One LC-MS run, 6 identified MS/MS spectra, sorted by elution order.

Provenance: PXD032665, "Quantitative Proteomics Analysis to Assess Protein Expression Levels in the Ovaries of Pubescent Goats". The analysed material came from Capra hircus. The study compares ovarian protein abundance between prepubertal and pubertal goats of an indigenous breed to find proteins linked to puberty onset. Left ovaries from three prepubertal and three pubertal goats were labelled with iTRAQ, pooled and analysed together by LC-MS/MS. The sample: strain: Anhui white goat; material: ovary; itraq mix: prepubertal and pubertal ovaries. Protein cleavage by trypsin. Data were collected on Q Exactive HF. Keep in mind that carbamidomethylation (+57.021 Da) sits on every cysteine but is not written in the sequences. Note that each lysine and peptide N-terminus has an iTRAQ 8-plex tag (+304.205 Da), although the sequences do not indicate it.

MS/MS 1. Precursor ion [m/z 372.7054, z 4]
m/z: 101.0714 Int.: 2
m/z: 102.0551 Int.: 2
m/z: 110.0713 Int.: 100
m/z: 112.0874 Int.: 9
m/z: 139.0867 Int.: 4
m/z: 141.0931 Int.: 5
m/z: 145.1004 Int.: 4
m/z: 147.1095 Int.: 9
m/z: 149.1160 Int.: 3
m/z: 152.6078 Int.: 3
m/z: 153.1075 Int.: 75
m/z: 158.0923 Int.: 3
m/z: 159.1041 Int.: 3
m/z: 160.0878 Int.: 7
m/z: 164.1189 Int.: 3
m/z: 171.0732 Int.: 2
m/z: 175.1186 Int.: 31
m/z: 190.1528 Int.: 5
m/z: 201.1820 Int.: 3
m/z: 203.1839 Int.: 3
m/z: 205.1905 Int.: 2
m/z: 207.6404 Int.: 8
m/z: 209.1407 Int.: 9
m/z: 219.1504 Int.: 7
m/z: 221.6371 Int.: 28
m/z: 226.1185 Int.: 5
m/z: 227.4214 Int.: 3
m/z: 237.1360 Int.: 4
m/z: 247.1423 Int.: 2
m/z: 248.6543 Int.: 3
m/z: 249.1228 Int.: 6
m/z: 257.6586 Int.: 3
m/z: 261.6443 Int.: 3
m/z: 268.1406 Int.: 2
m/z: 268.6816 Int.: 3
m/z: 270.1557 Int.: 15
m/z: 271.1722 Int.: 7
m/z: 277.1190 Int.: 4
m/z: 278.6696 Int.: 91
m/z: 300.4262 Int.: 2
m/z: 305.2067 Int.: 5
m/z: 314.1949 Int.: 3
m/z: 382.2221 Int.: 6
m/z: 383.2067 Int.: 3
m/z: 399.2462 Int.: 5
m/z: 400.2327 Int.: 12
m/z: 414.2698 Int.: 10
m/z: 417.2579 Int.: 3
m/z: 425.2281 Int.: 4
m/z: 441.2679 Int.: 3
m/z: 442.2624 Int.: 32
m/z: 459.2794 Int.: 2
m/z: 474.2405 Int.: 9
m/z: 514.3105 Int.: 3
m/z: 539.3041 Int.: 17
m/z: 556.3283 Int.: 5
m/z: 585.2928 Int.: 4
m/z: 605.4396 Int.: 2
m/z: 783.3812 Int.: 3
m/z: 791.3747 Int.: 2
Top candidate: HVFEDPQRR
Confidence in the match: highly likely
Precursor mass error: -1.5 ppm
Annotated peaks:
mz,ion
175.1186,y1 +R
459.2794,y3 +QR
556.3283,y4 +P
278.6696,y4++
474.2405,y7++ +FED
221.6371,b1++ +H
271.1722,b2++ +V
158.0923,y1-NH3
314.1949,y2-NH3
441.2679,y3-H2O
539.3041,y4-NH3
270.1557,y4-NH3++
783.3812,y6-NH3
414.2698,a1
219.1504,internal VF-CO
226.1185,internal PQ
247.1423,internal VF
249.1228,internal FE-CO
277.1190,internal FE
382.2221,internal PQR
101.0714,Imm-Q
102.0551,Imm-E
110.0713,Imm-H
112.0874,Imm-R-NH3

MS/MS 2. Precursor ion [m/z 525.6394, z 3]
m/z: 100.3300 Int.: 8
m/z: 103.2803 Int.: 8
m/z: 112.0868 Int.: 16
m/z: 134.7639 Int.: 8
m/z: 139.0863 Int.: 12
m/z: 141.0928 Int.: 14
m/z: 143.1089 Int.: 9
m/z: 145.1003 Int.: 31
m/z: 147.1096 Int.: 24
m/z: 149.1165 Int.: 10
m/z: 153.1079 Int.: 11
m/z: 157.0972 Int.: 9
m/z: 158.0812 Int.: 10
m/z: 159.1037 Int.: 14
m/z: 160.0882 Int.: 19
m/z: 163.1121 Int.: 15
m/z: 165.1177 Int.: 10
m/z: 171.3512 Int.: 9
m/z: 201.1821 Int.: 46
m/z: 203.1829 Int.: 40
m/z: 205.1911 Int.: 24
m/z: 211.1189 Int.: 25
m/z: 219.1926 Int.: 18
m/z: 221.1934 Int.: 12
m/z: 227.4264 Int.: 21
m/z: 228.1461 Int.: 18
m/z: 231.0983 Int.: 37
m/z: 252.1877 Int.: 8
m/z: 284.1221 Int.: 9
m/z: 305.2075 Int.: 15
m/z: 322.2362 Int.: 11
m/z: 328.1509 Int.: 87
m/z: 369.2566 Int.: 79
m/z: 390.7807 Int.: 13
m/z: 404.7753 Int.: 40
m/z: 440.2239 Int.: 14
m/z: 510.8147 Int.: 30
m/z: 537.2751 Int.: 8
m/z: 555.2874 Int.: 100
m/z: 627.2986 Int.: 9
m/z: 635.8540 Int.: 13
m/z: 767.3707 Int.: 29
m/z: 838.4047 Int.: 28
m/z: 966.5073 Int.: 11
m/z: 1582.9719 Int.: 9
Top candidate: KAPDARPPD
Confidence in the match: almost certain
Precursor mass error: -4.7 ppm
Annotated peaks:
mz,ion
231.0983,y2 +PD
328.1509,y3 +P
555.2874,y5 +AR
767.3707,y7 +PD
838.4047,y8 +A
369.2566,b1++ +K
404.7753,b2++ +A
510.8147,b4++ +PD
537.2751,y5-H2O
228.1461,internal AR
284.1221,internal APD
440.2239,internal PDAR
112.0868,Imm-R-NH3

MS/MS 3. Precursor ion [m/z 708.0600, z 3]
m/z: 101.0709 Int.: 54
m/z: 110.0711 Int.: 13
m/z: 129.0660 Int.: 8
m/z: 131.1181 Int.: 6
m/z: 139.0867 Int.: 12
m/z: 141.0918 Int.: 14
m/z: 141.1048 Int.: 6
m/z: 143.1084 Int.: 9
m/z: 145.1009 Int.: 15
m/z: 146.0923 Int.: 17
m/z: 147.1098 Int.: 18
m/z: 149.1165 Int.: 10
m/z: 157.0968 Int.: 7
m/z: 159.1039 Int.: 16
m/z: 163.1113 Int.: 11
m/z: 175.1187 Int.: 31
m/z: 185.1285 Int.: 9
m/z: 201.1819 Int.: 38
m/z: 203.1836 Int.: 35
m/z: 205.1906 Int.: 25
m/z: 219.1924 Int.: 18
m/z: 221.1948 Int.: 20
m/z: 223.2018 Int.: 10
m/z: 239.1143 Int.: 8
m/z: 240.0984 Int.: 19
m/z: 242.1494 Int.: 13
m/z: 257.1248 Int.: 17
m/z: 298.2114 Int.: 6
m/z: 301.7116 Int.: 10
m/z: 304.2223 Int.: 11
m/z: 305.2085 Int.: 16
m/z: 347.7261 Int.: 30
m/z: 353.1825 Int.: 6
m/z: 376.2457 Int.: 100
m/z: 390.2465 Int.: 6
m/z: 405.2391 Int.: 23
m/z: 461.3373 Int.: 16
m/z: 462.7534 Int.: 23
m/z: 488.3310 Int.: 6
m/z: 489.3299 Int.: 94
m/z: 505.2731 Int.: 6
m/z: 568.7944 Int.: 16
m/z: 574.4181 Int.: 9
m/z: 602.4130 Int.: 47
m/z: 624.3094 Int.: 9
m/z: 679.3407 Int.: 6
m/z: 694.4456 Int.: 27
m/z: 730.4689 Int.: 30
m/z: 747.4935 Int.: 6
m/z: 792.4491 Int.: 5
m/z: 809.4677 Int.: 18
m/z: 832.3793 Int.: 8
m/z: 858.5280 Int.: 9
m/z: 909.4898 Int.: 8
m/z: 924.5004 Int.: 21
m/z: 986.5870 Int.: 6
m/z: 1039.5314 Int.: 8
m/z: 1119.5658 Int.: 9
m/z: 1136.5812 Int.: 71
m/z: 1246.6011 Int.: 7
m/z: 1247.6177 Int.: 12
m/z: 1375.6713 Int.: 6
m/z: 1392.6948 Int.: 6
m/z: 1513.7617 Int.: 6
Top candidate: ALLQQQPDDDSKR
Confidence in the match: almost certain
Precursor mass error: -2.7 ppm
Annotated peaks:
mz,ion
175.1187,y1 +R
694.4456,y3 +SK
347.7261,y3++
809.4677,y4 +D
405.2391,y4++
924.5004,y5 +D
462.7534,y5++
1039.5314,y6 +D
1136.5812,y7 +P
568.7944,y7++
1392.6948,y9 +QQ
376.2457,b1 +A
489.3299,b2 +L
602.4130,b3 +L
730.4689,b4 +Q
858.5280,b5 +Q
986.5870,b6 +Q
792.4491,y4-NH3
1119.5658,y7-NH3
1247.6177,y8-NH3
624.3094,y8-NH3++
1375.6713,y9-NH3
461.3373,a2
574.4181,a3
242.1494,internal LQ
257.1248,internal QQ
101.0709,Imm-Q
305.2085,tag ion

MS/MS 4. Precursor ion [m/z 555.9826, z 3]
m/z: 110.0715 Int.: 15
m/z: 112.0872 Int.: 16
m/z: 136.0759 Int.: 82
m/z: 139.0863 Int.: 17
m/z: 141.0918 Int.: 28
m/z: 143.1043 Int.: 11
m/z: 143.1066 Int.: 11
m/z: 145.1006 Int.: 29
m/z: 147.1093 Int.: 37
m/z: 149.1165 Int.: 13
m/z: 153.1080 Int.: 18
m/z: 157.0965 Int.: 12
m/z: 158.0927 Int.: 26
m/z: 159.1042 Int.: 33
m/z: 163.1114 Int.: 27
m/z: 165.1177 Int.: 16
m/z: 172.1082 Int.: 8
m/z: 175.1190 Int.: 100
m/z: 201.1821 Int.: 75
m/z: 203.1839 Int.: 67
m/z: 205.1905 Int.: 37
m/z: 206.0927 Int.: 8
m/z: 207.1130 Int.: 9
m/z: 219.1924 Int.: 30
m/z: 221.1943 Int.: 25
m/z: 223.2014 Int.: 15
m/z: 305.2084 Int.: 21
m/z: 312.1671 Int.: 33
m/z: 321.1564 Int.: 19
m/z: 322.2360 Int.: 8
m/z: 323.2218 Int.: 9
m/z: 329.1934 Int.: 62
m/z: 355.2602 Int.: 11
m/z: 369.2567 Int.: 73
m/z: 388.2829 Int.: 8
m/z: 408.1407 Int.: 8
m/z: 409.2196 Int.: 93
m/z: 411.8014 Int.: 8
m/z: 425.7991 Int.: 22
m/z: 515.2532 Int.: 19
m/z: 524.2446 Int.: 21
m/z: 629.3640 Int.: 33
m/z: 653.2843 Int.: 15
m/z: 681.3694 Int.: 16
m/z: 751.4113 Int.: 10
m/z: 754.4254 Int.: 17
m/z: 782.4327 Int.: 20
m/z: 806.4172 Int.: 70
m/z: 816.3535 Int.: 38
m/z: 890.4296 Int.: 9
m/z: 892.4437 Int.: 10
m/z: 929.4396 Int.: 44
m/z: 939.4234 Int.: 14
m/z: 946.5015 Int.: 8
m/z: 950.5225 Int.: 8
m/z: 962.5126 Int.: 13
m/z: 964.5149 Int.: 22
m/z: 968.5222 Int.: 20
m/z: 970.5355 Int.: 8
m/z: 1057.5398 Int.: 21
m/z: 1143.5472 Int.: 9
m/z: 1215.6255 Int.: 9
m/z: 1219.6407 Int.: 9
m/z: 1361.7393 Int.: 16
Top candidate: KIYEDAYR
Confidence in the match: almost certain
Precursor mass error: -5.3 ppm
Annotated peaks:
mz,ion
175.1190,y1 +R
409.2196,y3 +AY
524.2446,y4 +D
653.2843,y5 +E
816.3535,y6 +Y
929.4396,y7 +I
369.2567,b1++ +K
425.7991,b2++ +I
629.3640,b5++ +YED
158.0927,y1-NH3
321.1564,y2-NH3
408.1407,internal YED
112.0872,Imm-R-NH3
136.0759,Imm-Y

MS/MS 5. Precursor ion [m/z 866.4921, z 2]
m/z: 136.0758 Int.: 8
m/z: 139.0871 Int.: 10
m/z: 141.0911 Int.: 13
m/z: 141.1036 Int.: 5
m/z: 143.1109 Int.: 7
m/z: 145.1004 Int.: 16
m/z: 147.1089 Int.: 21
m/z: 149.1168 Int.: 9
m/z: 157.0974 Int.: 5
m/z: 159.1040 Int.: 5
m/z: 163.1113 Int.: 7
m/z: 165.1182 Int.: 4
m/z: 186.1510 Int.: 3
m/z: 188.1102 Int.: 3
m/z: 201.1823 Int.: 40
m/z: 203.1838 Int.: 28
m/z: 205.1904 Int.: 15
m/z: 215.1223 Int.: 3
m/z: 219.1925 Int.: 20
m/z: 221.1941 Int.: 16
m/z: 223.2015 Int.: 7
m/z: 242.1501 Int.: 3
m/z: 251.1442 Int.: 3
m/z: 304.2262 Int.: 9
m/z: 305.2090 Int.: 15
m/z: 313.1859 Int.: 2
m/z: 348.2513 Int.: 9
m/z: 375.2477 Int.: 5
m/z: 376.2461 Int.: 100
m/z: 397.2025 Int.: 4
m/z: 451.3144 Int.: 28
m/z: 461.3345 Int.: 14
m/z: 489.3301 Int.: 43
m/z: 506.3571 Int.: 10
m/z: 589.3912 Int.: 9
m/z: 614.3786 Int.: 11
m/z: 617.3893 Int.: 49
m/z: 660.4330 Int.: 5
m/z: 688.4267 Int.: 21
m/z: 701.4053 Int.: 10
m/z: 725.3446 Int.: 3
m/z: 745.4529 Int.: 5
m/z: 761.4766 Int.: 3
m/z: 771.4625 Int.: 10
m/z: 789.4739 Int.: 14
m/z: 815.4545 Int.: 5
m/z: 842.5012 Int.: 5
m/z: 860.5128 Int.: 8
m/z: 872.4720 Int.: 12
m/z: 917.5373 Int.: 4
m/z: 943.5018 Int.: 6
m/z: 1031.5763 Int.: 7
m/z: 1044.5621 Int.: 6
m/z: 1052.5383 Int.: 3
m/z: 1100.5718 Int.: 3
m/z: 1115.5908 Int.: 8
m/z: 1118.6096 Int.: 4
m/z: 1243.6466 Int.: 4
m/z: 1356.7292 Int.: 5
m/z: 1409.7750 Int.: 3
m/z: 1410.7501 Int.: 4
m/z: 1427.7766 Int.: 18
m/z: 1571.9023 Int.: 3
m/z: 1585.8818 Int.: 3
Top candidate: ALQATAGNSYK
Confidence in the match: almost certain
Precursor mass error: -4.6 ppm
Annotated peaks:
mz,ion
451.3144,y1 +K
614.3786,y2 +Y
701.4053,y3 +S
815.4545,y4 +N
872.4720,y5 +G
943.5018,y6 +A
1044.5621,y7 +T
1115.5908,y8 +A
1243.6466,y9 +Q
1356.7292,y10 +L
376.2461,b1 +A
489.3301,b2 +L
617.3893,b3 +Q
688.4267,b4 +A
789.4739,b5 +T
860.5128,b6 +A
917.5373,b7 +G
1031.5763,b8 +N
1118.6096,b9 +S
771.4625,b5-H2O
842.5012,b6-H2O
348.2513,a1
461.3345,a2
589.3912,a3
660.4330,a4
761.4766,a5
242.1501,internal LQ
313.1859,internal LQA
136.0758,Imm-Y
305.2090,tag ion

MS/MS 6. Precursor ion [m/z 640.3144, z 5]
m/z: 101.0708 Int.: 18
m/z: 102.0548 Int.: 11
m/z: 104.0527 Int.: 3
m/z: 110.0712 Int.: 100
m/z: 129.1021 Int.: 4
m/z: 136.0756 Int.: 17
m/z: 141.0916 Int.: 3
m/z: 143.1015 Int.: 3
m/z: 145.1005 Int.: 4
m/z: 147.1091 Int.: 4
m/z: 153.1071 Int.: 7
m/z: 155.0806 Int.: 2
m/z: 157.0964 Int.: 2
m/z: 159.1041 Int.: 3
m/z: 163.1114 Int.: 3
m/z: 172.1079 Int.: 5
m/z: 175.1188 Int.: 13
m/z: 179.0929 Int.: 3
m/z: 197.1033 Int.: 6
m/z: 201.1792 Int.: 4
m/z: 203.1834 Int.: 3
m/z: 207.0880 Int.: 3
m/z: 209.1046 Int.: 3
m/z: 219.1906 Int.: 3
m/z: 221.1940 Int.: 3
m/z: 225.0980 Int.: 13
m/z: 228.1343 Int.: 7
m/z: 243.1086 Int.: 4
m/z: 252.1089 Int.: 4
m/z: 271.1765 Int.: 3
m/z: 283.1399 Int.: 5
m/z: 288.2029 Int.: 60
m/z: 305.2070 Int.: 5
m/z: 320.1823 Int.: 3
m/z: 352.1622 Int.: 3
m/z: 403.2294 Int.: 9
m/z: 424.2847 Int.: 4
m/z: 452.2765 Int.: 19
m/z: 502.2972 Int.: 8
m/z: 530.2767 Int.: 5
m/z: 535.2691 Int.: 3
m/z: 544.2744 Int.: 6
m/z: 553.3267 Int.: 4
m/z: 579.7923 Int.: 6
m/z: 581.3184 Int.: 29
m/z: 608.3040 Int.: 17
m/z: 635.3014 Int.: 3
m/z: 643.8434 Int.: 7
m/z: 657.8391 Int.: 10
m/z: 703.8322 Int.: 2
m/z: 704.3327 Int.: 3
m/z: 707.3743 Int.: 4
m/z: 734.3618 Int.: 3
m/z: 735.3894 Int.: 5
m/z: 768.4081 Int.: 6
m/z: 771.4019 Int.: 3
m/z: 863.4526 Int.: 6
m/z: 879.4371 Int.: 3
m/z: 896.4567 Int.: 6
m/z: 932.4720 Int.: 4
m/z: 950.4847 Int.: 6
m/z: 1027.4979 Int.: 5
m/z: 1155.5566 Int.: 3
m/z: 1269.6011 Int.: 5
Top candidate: FEPGQSHAGVVQYSHNQMQEHVDLR
Confidence in the match: almost certain
Precursor mass error: -1.8 ppm
Annotated peaks:
mz,ion
175.1188,y1 +R
288.2029,y2 +L
403.2294,y3 +D
502.2972,y4 +V
320.1823,y5++ +H
896.4567,y7 +QE
1027.4979,y8 +M
1155.5566,y9 +Q
1269.6011,y10 +N
635.3014,y10++
703.8322,y11++ +H
704.3327,y18+++
452.2765,b1 +F
581.3184,b2 +E
735.3894,b4 +PG
863.4526,b5 +Q
950.4847,b6 +S
544.2744,b7++ +H
579.7923,b8++ +A
608.3040,b9++ +G
657.8391,b10++ +V
707.3743,b11++ +V
771.4019,b12++ +Q
271.1765,y2-NH3
879.4371,y7-NH3
932.4720,b6-H2O
535.2691,b7-H2O++
424.2847,a1
553.3267,a2
129.1021,internal GV-CO
155.0806,internal PG
157.0964,internal GV
197.1033,internal SH-CO
207.0880,internal SH-H2O
209.1046,internal HA
225.0980,internal SH
228.1343,internal VQ
243.1086,internal NQ
252.1089,internal HN
283.1399,internal PGQ
352.1622,internal HVD
101.0708,Imm-Q
102.0548,Imm-E
104.0527,Imm-M
110.0712,Imm-H
136.0756,Imm-Y